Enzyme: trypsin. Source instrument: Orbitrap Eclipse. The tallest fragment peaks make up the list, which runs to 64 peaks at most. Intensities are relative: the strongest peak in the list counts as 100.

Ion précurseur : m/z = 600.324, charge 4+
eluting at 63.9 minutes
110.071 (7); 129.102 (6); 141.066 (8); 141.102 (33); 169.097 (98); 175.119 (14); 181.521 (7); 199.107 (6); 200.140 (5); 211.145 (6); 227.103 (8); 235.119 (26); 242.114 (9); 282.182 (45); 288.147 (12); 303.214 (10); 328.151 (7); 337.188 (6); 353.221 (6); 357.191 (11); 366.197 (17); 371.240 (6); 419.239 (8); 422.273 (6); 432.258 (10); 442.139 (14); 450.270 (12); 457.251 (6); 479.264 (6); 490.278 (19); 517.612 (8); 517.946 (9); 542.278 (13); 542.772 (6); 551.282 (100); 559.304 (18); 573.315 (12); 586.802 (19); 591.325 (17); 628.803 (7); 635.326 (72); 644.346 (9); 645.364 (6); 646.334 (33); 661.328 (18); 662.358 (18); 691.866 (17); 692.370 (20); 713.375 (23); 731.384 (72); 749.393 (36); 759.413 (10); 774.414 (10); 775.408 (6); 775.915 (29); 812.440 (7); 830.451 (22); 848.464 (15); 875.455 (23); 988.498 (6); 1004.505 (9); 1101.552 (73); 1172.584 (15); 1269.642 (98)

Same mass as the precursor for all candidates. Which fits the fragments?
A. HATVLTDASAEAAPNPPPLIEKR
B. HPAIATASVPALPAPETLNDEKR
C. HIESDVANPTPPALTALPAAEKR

B, which is HPAIATASVPALPAPETLNDEKR.

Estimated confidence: 0.99
Fragment annotation: 551.282 y9++; 1269.642 y11; 169.097 internal PA; 1101.552 y9; 635.326 y11++; 731.384 b8-H2O; 282.182 internal PAI; 749.393 b8; 141.102 internal PA-CO; 775.915 y14++; 235.119 b2; 875.455 y7; 830.451 b9-H2O; 692.370 y12++ 13C; 490.278 b5; 586.802 y10++; 662.358 b7; 661.328 y5; 366.197 b8-H2O++; 691.866 y12++; 591.325 b6; 1172.584 y10; 848.464 b9; 175.119 y1; 542.278 y9-H2O++; 288.147 b3-H2O; 573.315 b6-H2O; 450.270 internal PALPA; 303.214 y2; 432.258 y3; 774.414 y6; 517.946 y14+++ 13C; 644.346 b7-H2O; 1004.505 y8; 227.103 internal PE; 517.612 y14+++; 419.239 b4; 110.071 immonium H; 328.151 internal PET; 211.145 internal LP; 542.772 y9-NH3++; 353.221 internal PAIA; 199.107 internal PE-CO